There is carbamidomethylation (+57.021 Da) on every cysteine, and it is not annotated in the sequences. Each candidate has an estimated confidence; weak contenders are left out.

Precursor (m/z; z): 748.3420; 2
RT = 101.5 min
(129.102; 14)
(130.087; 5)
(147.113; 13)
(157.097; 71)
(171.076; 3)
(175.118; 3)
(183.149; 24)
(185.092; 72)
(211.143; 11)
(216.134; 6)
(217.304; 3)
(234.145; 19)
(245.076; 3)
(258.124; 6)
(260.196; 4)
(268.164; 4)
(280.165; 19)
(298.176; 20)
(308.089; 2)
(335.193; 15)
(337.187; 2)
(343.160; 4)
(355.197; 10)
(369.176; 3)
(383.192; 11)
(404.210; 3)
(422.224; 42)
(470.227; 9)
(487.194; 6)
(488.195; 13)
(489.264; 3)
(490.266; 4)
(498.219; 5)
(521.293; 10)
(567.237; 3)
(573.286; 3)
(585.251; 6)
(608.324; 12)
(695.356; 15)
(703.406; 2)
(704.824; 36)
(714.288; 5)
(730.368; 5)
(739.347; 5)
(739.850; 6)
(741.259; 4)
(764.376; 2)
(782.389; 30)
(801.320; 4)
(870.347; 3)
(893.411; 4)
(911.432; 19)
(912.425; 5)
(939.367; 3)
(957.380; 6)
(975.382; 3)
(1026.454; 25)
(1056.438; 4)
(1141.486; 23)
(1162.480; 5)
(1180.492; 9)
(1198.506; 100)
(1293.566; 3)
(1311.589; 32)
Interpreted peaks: 1198.506: y12, 185.092: b2, 157.097: a2, 422.224: y4, 704.824: y14²⁺, 1311.589: y13, 782.389: y8, 1026.454: y10, 183.149: internal PL-CO, 1141.486: y11, 298.176: b3, 280.165: b3-H2O, 911.432: y9, 234.145: y2, 695.356: y7, 335.193: y3, 129.102: y1-H2O, 147.113: y1, 608.324: y6, 211.143: internal PL, 383.192: internal PLGD, 355.197: b4, 521.293: y5, 1180.492: y12-H2O, 470.227: b5, 585.251: b6, 216.134: y2-H2O, 957.380: b10-H2O, 498.219: internal PLGDD, 130.087: y1-NH3, 714.288: b7, 801.320: b8, 268.164: internal PLG, 1056.438: b11-H2O, 567.237: b6-H2O, 404.210: y4-H2O, 245.076: internal DE, 975.382: b10, 870.347: b9-H2O, 337.187: b4-H2O, 764.376: y8-H2O
Best hit: SPLGDDESSSVSTSK (0.99)
Molecular formula: C59H98N16O29; Calculated monoisotopic mass: 1494.6686 Da; Precursor error: +0.6 ppm; Matched intensity: 88%; Backbone bonds with an ion: 14 of 14; Measured neutral mass: 1494.669 Da

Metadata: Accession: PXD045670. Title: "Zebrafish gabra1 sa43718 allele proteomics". Species: Danio rerio. Proteolytic enzyme: trypsin. The instrument in this experiment was Q Exactive.